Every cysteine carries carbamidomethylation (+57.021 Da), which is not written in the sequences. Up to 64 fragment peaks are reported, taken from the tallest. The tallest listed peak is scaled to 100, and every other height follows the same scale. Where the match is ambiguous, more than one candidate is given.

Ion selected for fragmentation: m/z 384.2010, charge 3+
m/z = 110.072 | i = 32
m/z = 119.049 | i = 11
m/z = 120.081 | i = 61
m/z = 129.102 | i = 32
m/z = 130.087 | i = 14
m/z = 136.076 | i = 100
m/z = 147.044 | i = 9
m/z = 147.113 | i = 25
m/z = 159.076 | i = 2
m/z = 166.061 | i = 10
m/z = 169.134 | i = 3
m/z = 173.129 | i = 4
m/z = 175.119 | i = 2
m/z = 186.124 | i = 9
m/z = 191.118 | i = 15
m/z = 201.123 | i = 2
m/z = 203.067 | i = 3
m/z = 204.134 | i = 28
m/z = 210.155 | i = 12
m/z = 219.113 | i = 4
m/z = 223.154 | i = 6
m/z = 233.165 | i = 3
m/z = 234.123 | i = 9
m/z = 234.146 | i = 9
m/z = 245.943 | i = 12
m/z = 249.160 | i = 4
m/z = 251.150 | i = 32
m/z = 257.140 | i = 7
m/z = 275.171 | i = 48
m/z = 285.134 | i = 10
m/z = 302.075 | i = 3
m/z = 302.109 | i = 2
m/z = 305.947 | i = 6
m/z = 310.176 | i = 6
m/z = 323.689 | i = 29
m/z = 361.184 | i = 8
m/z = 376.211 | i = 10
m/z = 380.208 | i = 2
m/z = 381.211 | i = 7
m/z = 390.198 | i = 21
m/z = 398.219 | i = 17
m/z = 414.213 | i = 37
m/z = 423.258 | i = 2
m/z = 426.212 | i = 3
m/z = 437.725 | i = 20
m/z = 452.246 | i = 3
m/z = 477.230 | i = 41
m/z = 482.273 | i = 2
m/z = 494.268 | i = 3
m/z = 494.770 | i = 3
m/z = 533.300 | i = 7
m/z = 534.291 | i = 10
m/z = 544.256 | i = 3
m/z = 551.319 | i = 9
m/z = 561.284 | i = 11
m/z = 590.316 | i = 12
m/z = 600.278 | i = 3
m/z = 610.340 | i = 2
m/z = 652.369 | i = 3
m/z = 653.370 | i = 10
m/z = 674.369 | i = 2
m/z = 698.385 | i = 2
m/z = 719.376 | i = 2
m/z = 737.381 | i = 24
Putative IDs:
#1 YLHFLSDAGK, probability 99%
Formula: C54H79N13O15; Theoretical neutral mass: 1149.5819 Da; Precursor error: -0.6 ppm; Matched intensity: 72%; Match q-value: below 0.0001; Measured neutral mass: 1149.581 Da; Stretches of unproven order: none
Peak annotations: 110.07 is immonium H; 120.08 is immonium F; 129.10 is y1-H2O; 130.09 is y1-NH3; 136.08 is immonium Y; 147.11 is y1; 173.13 is internal-LS-CO; 186.12 is y2-H2O; 201.12 is internal-LS; 203.07 is internal-SD; 204.13 is y2; 223.15 is internal-LH-CO; 249.16 is a2; 251.15 is internal-LH; 257.14 is internal-HF-CO; 275.17 is y3; 285.13 is internal-HF; 390.20 is y4; 398.22 is internal-LHF; 414.21 is b3; 437.73 is y8++; 477.23 is y5; 494.27 is y9++; 494.77 is y9++ M+1; 561.28 is b4; 590.32 is y6; 674.37 is b5; 719.38 is y7-H2O; 737.38 is y7

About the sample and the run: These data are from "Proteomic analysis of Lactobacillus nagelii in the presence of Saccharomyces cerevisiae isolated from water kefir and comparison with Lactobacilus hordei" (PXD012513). Experimental condition: organism: Liquorilactobacillus hordei; strain: TMW 1.1822; material: whole culture cells; treatment: none (single culture); time: 10 hour; medium: water kefir medium. Peptides were produced with trypsin as the protease. The fragmentation method was HCD, and the measurements were made on Q Exactive HF.